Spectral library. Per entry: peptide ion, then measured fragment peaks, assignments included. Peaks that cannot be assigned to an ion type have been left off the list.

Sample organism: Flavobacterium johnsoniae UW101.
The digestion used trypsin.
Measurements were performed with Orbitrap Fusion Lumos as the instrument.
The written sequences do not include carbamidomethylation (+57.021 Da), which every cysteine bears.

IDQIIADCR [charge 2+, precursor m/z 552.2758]
(175.118, 8.7) y1
(199.179, 2.6) II-CO internal
(201.122, 10.7) a2
(214.154, 8.7) QI-CO internal
(227.174, 2.2) II internal
(229.117, 15.1) b2
(242.148, 4.1) QI internal
(244.092, 17.7) DQ internal
(318.121, 6.8) y2-NH3
(329.180, 4.9) a3
(335.148, 98.8) y2
(339.164, 3.0) b3-H2O
(340.148, 3.6) b3-NH3
(357.175, 59.5) b3
(429.216, 13.7) y7-H2O++
(433.148, 4.4) y3-NH3
(442.265, 7.2) a4
(450.174, 13.8) y3
(470.259, 6.7) b4
(504.183, 2.3) y4-NH3
(521.211, 49.9) y4
(617.269, 4.4) y5-NH3
(634.294, 100.0) y5
(747.377, 51.3) y6
(857.422, 2.5) y7-H2O
(858.411, 11.5) y7-NH3
(875.434, 19.5) y7
(973.432, 2.7) y8-NH3
(990.461, 28.5) y8
Confidence in the match: 0.99

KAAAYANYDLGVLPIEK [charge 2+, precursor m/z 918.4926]
(147.112, 8.4) y1
(182.128, 3.9) b2-H2O
(183.111, 5.1) b2-NH3
(183.148, 26.7) LP-CO internal
(200.138, 5.1) b2
(207.111, 3.8) AY-CO internal
(211.143, 23.6) LP internal
(214.117, 6.3) AAA internal
(235.106, 3.9) AY internal
(243.133, 3.6) IE internal
(253.164, 5.7) b3-H2O
(254.148, 3.5) b3-NH3
(258.143, 34.4) y2-H2O
(270.179, 3.5) LGV internal
(271.175, 9.1) b3
(276.154, 35.6) y2
(278.113, 3.4) NY internal
(306.143, 4.8) AAY internal
(314.217, 5.8) a4
(324.201, 3.4) b4-H2O
(340.185, 22.4) PIE internal
(342.211, 9.8) b4
(349.148, 4.3) YAN internal
(377.180, 5.7) AAAY internal
(385.205, 5.5) DLGV internal
(389.237, 8.9) y3
(393.139, 4.0) NYD internal
(453.268, 6.0) LPIE internal
(464.175, 3.2) ANYD internal
(468.279, 6.5) y4-H2O
(477.279, 7.3) a5
(486.290, 100.0) y4
(488.247, 3.9) b5-NH3
(505.274, 10.8) b5
(548.316, 3.4) a6
(576.311, 7.6) b6
(581.362, 3.9) y5-H2O
(599.373, 17.9) y5
(690.352, 5.5) b7
(755.461, 9.9) y7
(853.413, 6.7) b8
(868.545, 5.0) y8
(968.441, 14.4) b9
(983.571, 5.1) y9
(1081.519, 5.5) b10
(1138.544, 19.2) b11
(1146.623, 4.2) y10
(1209.620, 4.8) a12
(1237.611, 17.5) b12
(1260.667, 3.5) y11
(1331.708, 5.5) y12
(1332.714, 5.8) y12 iso1
(1333.679, 3.4) b13-NH3
(1350.694, 10.6) b13
Confidence in the match: 0.99

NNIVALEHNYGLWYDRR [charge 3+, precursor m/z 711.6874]
(166.113, 8.2) y2++
(175.118, 38.5) y1
(201.097, 13.2) a2
(212.066, 45.9) b2-NH3
(229.092, 100.0) b2
(267.107, 7.2) EH internal
(284.195, 4.8) IVA internal
(313.208, 9.8) y2-H2O
(314.192, 8.0) y2-NH3
(325.149, 11.0) b3-NH3
(331.219, 45.3) y2
(342.175, 34.5) b3
(424.218, 5.4) b4-NH3
(451.229, 5.0) ALEH internal
(592.284, 7.1) y4-NH3
(621.801, 5.1) y9++
(681.820, 8.7) y10-NH3++
(690.329, 39.2) y10++
(745.849, 5.5) y11-H2O++
(746.345, 9.3) y11-H2O++ iso1
(754.849, 21.2) y11++
(778.359, 8.0) y5-NH3
(802.881, 6.8) y12-NH3++
(811.391, 27.3) y12++
(837.905, 5.8) y13-H2O++
(838.401, 11.7) y13-NH3++
(846.910, 66.3) y13++
(887.438, 6.4) y14-H2O++
(887.934, 17.5) y14-NH3++
(896.443, 91.4) y14++
(944.474, 7.6) y15-NH3++
(948.464, 14.8) y7-NH3
(952.986, 14.4) y15++
(953.486, 20.2) y15++ iso1
(1111.525, 10.9) y8-NH3
(1225.567, 18.0) y9-NH3
Confidence in the match: 0.99